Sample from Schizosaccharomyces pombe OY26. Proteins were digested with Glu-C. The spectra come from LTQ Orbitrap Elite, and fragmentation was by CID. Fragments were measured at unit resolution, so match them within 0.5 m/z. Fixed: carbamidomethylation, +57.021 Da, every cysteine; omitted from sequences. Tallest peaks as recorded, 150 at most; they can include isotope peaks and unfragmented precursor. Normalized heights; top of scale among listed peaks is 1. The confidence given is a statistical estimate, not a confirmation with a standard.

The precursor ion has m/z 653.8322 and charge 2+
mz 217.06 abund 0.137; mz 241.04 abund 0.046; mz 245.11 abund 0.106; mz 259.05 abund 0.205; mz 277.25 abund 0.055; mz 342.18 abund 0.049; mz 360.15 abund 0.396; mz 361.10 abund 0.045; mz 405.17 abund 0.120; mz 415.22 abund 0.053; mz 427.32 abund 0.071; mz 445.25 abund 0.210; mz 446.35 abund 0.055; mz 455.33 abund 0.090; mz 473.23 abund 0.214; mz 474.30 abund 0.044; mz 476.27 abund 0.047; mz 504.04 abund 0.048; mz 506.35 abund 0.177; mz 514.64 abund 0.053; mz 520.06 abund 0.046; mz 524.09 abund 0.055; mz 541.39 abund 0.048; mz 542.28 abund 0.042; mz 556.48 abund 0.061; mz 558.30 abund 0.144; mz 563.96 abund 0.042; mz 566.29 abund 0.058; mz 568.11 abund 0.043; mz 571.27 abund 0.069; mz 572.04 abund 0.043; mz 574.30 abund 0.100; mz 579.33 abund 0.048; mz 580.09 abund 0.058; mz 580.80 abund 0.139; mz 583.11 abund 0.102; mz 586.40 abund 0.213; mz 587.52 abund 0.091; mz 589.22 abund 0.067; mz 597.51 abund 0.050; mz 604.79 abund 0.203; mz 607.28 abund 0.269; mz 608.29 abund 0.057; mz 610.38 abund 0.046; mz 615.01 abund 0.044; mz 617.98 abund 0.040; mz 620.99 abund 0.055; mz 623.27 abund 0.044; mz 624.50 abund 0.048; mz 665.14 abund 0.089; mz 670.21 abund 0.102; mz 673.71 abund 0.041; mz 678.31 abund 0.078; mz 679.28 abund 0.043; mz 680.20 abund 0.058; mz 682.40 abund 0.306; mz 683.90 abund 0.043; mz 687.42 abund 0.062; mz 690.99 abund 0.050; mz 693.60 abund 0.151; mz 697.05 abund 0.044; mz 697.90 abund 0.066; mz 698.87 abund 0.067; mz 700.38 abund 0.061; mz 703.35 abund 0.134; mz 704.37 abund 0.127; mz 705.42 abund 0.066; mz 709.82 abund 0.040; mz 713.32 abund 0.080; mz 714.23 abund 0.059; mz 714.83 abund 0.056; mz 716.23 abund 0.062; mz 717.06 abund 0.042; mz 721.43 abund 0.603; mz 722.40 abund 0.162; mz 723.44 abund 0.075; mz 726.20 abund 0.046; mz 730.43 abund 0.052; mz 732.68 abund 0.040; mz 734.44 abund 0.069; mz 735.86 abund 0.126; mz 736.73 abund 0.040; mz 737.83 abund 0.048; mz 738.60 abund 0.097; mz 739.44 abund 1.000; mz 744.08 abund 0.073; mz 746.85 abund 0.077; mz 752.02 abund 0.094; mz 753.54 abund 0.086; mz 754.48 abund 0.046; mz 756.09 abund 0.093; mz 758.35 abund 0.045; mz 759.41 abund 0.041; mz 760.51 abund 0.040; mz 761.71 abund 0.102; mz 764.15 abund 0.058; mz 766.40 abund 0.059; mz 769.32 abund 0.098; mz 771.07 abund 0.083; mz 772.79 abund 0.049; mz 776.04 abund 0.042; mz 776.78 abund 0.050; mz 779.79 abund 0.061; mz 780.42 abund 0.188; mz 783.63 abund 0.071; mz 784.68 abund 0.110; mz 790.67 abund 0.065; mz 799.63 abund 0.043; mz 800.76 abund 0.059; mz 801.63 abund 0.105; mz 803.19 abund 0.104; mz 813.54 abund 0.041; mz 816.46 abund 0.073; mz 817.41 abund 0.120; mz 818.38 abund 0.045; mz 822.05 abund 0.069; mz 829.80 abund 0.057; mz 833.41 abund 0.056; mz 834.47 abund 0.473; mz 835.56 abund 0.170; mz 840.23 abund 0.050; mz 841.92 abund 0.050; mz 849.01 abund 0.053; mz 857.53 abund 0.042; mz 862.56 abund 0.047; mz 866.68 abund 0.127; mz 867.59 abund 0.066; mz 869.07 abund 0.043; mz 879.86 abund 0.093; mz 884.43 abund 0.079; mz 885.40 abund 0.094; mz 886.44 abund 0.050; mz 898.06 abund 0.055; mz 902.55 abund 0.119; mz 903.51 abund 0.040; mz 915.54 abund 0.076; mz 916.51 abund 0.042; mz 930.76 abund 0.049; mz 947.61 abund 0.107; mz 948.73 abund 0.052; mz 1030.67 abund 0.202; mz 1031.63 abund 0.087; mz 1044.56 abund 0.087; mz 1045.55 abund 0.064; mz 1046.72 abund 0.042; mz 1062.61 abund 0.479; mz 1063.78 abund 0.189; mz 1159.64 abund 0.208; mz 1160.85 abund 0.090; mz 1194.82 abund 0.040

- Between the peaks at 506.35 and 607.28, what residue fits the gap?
  Gap: 100.93 | Match: threonine (T) | Residue mass: 101.05

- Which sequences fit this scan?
  IMDILNTTKEE
Confidence: very high, 99%
Close rivals: -

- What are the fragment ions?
  245.11 is b2 | 277.25 is y2 | 342.18 is b3-H2O | 360.15 is b3 | 361.10 is b3 M+1 | 405.17 is y3 | 445.25 is a4 | 455.33 is b4-H2O | 473.23 is b4 | 506.35 is y4 | 586.40 is b5 | 587.52 is b5 M+1 | 607.28 is y5 | 608.29 is y5 M+1 | 682.40 is b6-H2O | 700.38 is b6 | 703.35 is y6-H2O | 721.43 is y6 | 722.40 is y6 M+1 | 816.46 is y7-H2O | 817.41 is y7-NH3 | 818.38 is y7-NH3 M+1 | 834.47 is y7 | 835.56 is y7 M+1 | 885.40 is b8-NH3 | 886.44 is b8-NH3 M+1 | 902.55 is b8 | 903.51 is b8 M+1 | 947.61 is y8 | 948.73 is y8 M+1 | 1030.67 is b9 | 1031.63 is b9 M+1 | 1044.56 is y9-H2O | 1062.61 is y9 | 1063.78 is y9 M+1 | 1159.64 is b10